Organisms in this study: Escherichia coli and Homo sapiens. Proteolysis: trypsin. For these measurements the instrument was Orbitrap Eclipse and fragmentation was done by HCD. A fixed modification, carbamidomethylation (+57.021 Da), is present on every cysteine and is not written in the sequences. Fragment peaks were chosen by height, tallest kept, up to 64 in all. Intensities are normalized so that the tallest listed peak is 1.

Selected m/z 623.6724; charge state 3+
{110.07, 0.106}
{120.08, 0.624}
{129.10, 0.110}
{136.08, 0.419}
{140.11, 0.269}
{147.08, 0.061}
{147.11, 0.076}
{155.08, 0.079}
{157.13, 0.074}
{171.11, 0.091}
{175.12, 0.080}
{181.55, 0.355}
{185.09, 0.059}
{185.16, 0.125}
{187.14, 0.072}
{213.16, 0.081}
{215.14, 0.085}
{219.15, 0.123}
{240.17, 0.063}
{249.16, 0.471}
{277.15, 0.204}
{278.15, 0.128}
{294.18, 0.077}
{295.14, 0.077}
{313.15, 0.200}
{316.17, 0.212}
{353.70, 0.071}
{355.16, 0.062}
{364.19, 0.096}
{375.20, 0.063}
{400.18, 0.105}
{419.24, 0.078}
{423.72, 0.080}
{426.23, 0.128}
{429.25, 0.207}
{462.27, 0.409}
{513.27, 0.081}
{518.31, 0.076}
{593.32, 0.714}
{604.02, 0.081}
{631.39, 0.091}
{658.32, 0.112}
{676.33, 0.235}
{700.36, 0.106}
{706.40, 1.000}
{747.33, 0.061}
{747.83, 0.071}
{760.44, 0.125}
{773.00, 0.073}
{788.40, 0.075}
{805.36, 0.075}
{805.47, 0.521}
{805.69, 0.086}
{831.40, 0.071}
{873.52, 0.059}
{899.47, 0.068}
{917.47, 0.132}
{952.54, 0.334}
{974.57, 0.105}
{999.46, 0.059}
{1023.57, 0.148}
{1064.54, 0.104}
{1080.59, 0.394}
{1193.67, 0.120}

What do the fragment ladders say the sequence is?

The 3+ precursor ion, m/z 623.6724, has neutral mass 1867.995 Da.

The y series goes from the C-terminus, and its starting value is water plus a proton (19.018):
y1 147.11: +128.09 = K
y2 278.15: +131.04 = M
y? 462.27: +184.12 = a mass that would fit A + L/I
y? 593.32: +131.05 = M
y? 706.40: +113.08 = L/I
y? 805.47: +99.07 = V
y? 952.54: +147.07 = F
y? 1023.57: +71.03 = A
y? 1080.59: +57.02 = G
y? 1193.67: +113.08 = L/I
Delta mass, final y ion to intact peptide (MH+): 675.33 = an unassigned stretch

b series, read from the N-terminus, starting from a proton (1.007):
b2 277.15: +276.14 = a mass that would fit L/I + Y
b3 364.19: +87.04 = S
b? 676.33: +312.14 = an unassigned stretch
b? 917.47: +241.14 = a mass that would fit L/I + Q
b? 1064.54: +147.07 = F

Putting the steps together: [276.14 Da]S[312.14 Da]LGAFVLM[184.12 Da]MK. This is not a full sequence. Any L could be I.

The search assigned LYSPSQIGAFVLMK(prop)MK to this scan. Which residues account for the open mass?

LY accounts for the 276.14 gap (calc. 276.147).
PSQ accounts for the 312.14 gap (calc. 312.143).
K(prop) accounts for the 184.12 gap (calc. 184.121).
Total: 1867.994 Da calculated, 1867.995 Da from the precursor.

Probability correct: 90%
Identified fragments:
mz,ion
147.11,y(1)+
278.15,y(2)+
462.27,y(3)+
593.32,y(4)+
706.40,y(5)+
353.70,y(5)++
805.47,y(6)+
952.54,y(7)+
1023.57,y(8)+
1080.59,y(9)+
1193.67,y(10)+
277.15,b(2)+
364.19,b(3)+
676.33,b(6)+
917.47,b(9)+
1064.54,b(10)+
129.10,y(1)-H2O+
658.32,b(6)-H2O+
899.47,b(9)-H2O+
249.16,a(2)+
171.11,internal IG
185.09,internal SP
185.16,internal VL-CO
213.16,internal VL
295.14,internal PSQ-H2O
313.15,internal PSQ
316.17,internal MK(prop)
375.20,internal GAFV
400.18,internal SPSQ
426.23,internal PSQI
429.25,internal LMK(prop)
120.08,Imm-F
136.08,Imm-Y